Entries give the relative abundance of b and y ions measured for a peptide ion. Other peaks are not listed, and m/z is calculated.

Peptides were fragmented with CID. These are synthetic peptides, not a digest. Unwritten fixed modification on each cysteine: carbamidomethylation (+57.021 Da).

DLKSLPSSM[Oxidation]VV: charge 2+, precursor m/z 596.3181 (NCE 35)
x=635.307 y=10000 (y6)
x=557.329 y=8999 (b5)
x=537.779 y=8799 (b10++)
x=538.254 y=4600 (y5)
x=975.482 y=2200 (b9)
x=835.423 y=1300 (y8)
x=488.244 y=1100 (b9++)
x=963.518 y=900 (y9)
x=1074.550 y=700 (b10)
x=357.213 y=500 (b3)
x=444.245 y=500 (b4)
x=451.222 y=500 (y4)
x=748.391 y=500 (y7)
x=217.155 y=400 (y2)
x=654.382 y=400 (b6)
x=741.414 y=400 (b7)
x=828.446 y=400 (b8)
x=229.118 y=300 (b2)
x=364.190 y=300 (y3)
x=482.263 y=300 (y9++)
x=371.211 y=100 (b7++)

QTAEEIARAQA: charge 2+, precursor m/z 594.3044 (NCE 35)
x=549.781 y=10000 (b10++)
x=516.289 y=4092 (y5)
x=445.252 y=3030 (y4)
x=629.373 y=1818 (y6)
x=899.458 y=1818 (b8)
x=559.236 y=1666 (b5)
x=758.416 y=1666 (y7)
x=958.495 y=1666 (y9)
x=530.275 y=1515 (y10++)
x=970.495 y=1364 (b9)
x=485.751 y=1061 (b9++)
x=479.751 y=909 (y9++)
x=743.357 y=909 (b7)
x=887.458 y=909 (y8)
x=289.151 y=757 (y3)
x=430.193 y=606 (b4)
x=672.320 y=606 (b6)
x=218.114 y=454 (y2)
x=230.114 y=454 (b2)
x=444.233 y=454 (y8++)
x=258.648 y=303 (y5++)
x=379.711 y=303 (y7++)
x=450.233 y=303 (b8++)
x=301.151 y=152 (b3)

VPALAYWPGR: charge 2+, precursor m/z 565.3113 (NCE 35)
x=515.273 y=10000 (y4)
x=749.373 y=6299 (y6)
x=678.336 y=6099 (y5)
x=933.494 y=2400 (y8)
x=452.287 y=2200 (b5)
x=329.193 y=2100 (y3)
x=862.457 y=1899 (y7)
x=615.350 y=1500 (b6)
x=381.250 y=1300 (b4)
x=801.429 y=1200 (b7)
x=268.166 y=700 (b3)
x=197.128 y=500 (b2)
x=1030.547 y=300 (y9)
x=339.672 y=200 (y5++)
x=467.251 y=100 (y8++)

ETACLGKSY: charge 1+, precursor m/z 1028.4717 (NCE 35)
x=847.398 y=10000 (b8)
x=760.366 y=3501 (b7)
x=454.230 y=2700 (y4)
x=727.344 y=2700 (y6)
x=798.381 y=2400 (y7)
x=575.249 y=2200 (b5)
x=632.271 y=1899 (b6)
x=899.429 y=1899 (y8)
x=567.314 y=1801 (y5)
x=397.208 y=1100 (y3)
x=462.165 y=800 (b4)

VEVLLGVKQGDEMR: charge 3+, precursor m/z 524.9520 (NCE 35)
x=672.869 y=10000 (y12++)
x=510.251 y=4700 (y9++)
x=623.335 y=2800 (y11++)
x=229.118 y=1600 (b2)
x=737.390 y=1200 (y13++)
x=566.793 y=1100 (y10++)
x=554.355 y=800 (b5)
x=328.187 y=600 (b3)
x=432.206 y=600 (y7++)
x=441.271 y=600 (b4)
x=481.740 y=500 (y8++)
x=483.803 y=300 (b9++)
x=607.250 y=300 (y5)
x=710.445 y=300 (b7)
x=735.309 y=300 (y6)
x=175.119 y=200 (y1)
x=306.159 y=200 (y2)
x=368.158 y=200 (y6++)
x=435.202 y=200 (y3)
x=569.827 y=200 (b11++)
x=611.376 y=200 (b6)
x=634.348 y=200 (b12++)
x=550.229 y=100 (y4)

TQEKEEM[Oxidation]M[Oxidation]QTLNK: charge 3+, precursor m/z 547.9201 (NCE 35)
x=706.823 y=10000 (y11++)
x=642.302 y=1200 (y10++)
x=230.114 y=1100 (b2)
x=770.853 y=500 (y12++)
x=475.287 y=400 (y4)
x=603.346 y=300 (y5)
x=634.760 y=300 (b10++)
x=748.324 y=300 (b12++)
x=750.381 y=300 (y6)
x=261.156 y=200 (y2)
x=359.156 y=200 (b3)
x=374.240 y=200 (y3)
x=375.694 y=200 (y6++)
x=446.689 y=200 (b7++)
x=449.212 y=200 (y7++)
x=745.336 y=200 (b6)
x=520.207 y=100 (b8++)
x=584.236 y=100 (b9++)
x=616.294 y=100 (b5)

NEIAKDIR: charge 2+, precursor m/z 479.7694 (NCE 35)
x=288.203 y=10000 (y2)
x=671.336 y=7798 (b6)
x=422.748 y=1400 (y7++)
x=602.362 y=1400 (y5)
x=715.446 y=900 (y6)
x=244.093 y=700 (b2)
x=357.177 y=700 (b3)
x=358.227 y=700 (y6++)
x=428.214 y=600 (b4)
x=175.119 y=400 (y1)
x=531.325 y=400 (y4)
x=556.309 y=400 (b5)
x=403.230 y=300 (y3)

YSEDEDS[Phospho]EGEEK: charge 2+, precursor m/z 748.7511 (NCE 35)
x=739.242 y=10000 (b6)
x=667.219 y=3501 (y11++)
x=1117.357 y=3401 (y9)
x=624.215 y=3301 (b5)
x=462.219 y=2400 (y4)
x=873.287 y=2300 (y7)
x=495.172 y=2100 (b4)
x=591.262 y=1400 (y5)
x=251.103 y=1300 (b2)
x=276.155 y=1200 (y2)
x=758.260 y=1100 (y6)
x=1246.400 y=900 (y10)
x=1350.389 y=600 (b11)
x=405.198 y=500 (y3)
x=559.182 y=500 (y9++)
x=1002.330 y=500 (y8)
x=1333.432 y=500 (y11)
x=380.145 y=400 (b3)
x=1221.347 y=400 (b10)
x=906.240 y=200 (b7)
x=1035.283 y=200 (b8)

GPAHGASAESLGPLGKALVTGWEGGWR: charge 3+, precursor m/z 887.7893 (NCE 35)
x=1150.095 y=10000 (y23++)
x=1151.085 y=6099 (b25++)
x=948.432 y=4600 (y8)
x=847.385 y=3899 (y7)
x=807.934 y=3301 (b18++)
x=857.468 y=3201 (b19++)
x=1160.585 y=3201 (y10)
x=1231.622 y=3101 (y11)
x=813.941 y=2800 (y15++)
x=1047.501 y=2800 (y9)
x=1218.625 y=2800 (y24++)
x=751.392 y=2500 (b17++)
x=1121.584 y=2500 (y22++)
x=1035.485 y=2300 (b12)
x=1086.066 y=2000 (y21++)
x=978.464 y=1899 (b11)
x=790.363 y=1700 (y6)
x=942.510 y=1700 (y18++)
x=1122.574 y=1600 (b24++)
x=1245.622 y=1600 (b14)
x=475.241 y=1500 (y4)
x=1042.550 y=1500 (y20++)
x=778.348 y=1400 (b9)
x=865.380 y=1400 (b10)
x=842.452 y=1300 (y16++)
x=907.992 y=1200 (b20++)
x=1007.031 y=1200 (y19++)
x=363.178 y=1100 (b4)
x=898.994 y=1100 (y17++)
x=1094.063 y=1100 (b23++)
x=1302.644 y=1100 (b15)
x=936.502 y=1000 (b21++)
x=765.415 y=900 (y14++)
x=1132.538 y=900 (b13)
x=491.236 y=800 (b6)
x=604.284 y=800 (y5)
x=708.873 y=800 (y13++)
x=715.873 y=600 (b16++)
x=578.268 y=500 (b7)
x=616.315 y=500 (y11++)
x=649.305 y=500 (b8)
x=680.362 y=500 (y12++)
x=1359.717 y=500 (y12)
x=1416.738 y=500 (y13)
x=420.199 y=400 (b5)
x=580.796 y=400 (y10++)
x=623.315 y=400 (b14++)
x=1029.542 y=400 (b22++)
x=389.678 y=300 (b9++)
x=566.773 y=300 (b13++)
x=651.826 y=300 (b15++)
x=302.646 y=200 (y5++)
x=325.156 y=200 (b8++)
x=361.198 y=200 (y2)
x=424.196 y=200 (y7++)
x=433.194 y=200 (b10++)
x=524.254 y=200 (y9++)
x=1244.124 y=200 (b26++)
x=1254.143 y=200 (y25++)
x=1430.739 y=200 (b16)
x=1626.875 y=200 (y15)
x=289.638 y=100 (b7++)
x=395.685 y=100 (y6++)
x=418.220 y=100 (y3)
x=474.720 y=100 (y8++)
x=489.736 y=100 (b11++)
x=518.246 y=100 (b12++)
x=1501.776 y=100 (b17)
x=1529.822 y=100 (y14)
x=1683.897 y=100 (y16)

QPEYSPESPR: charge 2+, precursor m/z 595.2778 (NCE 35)
x=585.299 y=10000 (y5)
x=672.331 y=6201 (y6)
x=359.204 y=1899 (y3)
x=272.172 y=1500 (y2)
x=835.394 y=900 (y7)
x=482.722 y=700 (y8++)
x=293.153 y=600 (y5++)
x=488.246 y=300 (y4)
x=531.249 y=300 (y9++)
x=964.437 y=300 (y8)
x=418.201 y=100 (y7++)

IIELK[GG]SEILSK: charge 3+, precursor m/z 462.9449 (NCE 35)
x=580.830 y=10000 (y9++)
x=637.372 y=5000 (y10++)
x=676.388 y=2400 (y6)
x=227.175 y=2300 (b2)
x=516.308 y=1899 (y8++)
x=356.218 y=1700 (b3)
x=347.229 y=1300 (y3)
x=234.145 y=1000 (y2)
x=589.356 y=700 (y5)
x=469.302 y=500 (b4)
x=338.697 y=300 (y6++)
x=520.803 y=300 (b8++)
x=711.440 y=300 (b5)
x=927.515 y=200 (b7)
x=147.113 y=100 (y1)
x=399.740 y=100 (b6++)
x=577.345 y=100 (b9++)
x=918.525 y=100 (y7)

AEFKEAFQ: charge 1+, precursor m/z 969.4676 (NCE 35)
x=823.398 y=10000 (b7)
x=676.330 y=3701 (b6)
x=769.388 y=3000 (y6)
x=605.293 y=2400 (b5)
x=476.250 y=2200 (b4)
x=622.320 y=900 (y5)
x=348.155 y=400 (b3)
x=494.225 y=200 (y4)

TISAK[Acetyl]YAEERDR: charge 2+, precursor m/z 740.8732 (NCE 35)
x=1306.627 y=10000 (b11)
x=633.807 y=2800 (y10++)
x=575.290 y=2000 (y4)
x=590.291 y=1000 (y9++)
x=775.369 y=800 (y6)
x=1191.600 y=700 (b10)
x=554.773 y=600 (y8++)
x=704.332 y=600 (y5)
x=938.433 y=600 (y7)
x=290.146 y=400 (y2)
x=446.247 y=400 (y3)
x=469.720 y=400 (y7++)
x=690.349 y=400 (y11++)
x=302.171 y=300 (b3)
x=706.377 y=300 (b6)
x=906.457 y=300 (b8)
x=1266.607 y=300 (y10)
x=215.139 y=200 (b2)
x=543.314 y=200 (b5)
x=653.817 y=200 (b11++)
x=777.414 y=200 (b7)
x=1035.499 y=200 (b9)
x=1108.538 y=200 (y8)
x=373.208 y=100 (b4)
x=518.253 y=100 (b9++)
x=596.304 y=100 (b10++)